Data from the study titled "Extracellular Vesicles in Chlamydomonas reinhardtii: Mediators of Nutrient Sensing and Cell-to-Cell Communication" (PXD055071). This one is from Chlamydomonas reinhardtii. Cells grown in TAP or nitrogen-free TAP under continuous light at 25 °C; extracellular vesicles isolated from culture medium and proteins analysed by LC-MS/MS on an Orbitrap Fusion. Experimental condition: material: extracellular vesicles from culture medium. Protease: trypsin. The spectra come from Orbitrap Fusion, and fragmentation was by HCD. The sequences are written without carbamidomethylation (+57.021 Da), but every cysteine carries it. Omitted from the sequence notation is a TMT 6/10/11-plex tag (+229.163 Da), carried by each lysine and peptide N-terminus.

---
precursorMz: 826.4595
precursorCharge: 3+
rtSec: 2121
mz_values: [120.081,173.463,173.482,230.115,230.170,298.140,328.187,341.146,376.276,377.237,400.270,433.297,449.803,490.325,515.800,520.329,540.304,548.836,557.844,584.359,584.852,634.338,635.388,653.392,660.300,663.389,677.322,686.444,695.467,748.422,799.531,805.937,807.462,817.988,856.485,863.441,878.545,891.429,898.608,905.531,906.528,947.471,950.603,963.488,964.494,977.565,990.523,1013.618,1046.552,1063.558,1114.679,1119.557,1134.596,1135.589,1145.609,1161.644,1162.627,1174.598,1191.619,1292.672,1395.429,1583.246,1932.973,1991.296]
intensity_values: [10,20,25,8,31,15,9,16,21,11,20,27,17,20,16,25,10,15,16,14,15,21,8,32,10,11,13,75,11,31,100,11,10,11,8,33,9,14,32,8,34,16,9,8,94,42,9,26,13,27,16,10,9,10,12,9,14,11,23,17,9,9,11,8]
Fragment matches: 120.081 (imm F), 230.115 (int(ATG)), 230.170 (whole tag), 328.187 (int(IVN(deam))), 376.276 (y1), 377.237 (b1), 433.297 (y2), 490.325 (b2), 520.329 (y3), 686.444 (b4), 748.422 (y5), 799.531 (b5), 863.441 (y6), 898.608 (b6), 947.471 (y7-NH3), 964.494 (y7), 1013.618 (b7), 1046.552 (y8-NH3), 1063.558 (y8), 1114.679 (b8), 1134.596 (y9), 1174.598 (y10-NH3), 1191.619 (y10), 1292.672 (y11)
Rank 1: FLPVIVN(deam)TATGAVTDNNSGK - almost certain
Mods: deamidation on N7; Monoisotopic mass: 2476.3579 Da; Precursor mass error: -0.5 ppm; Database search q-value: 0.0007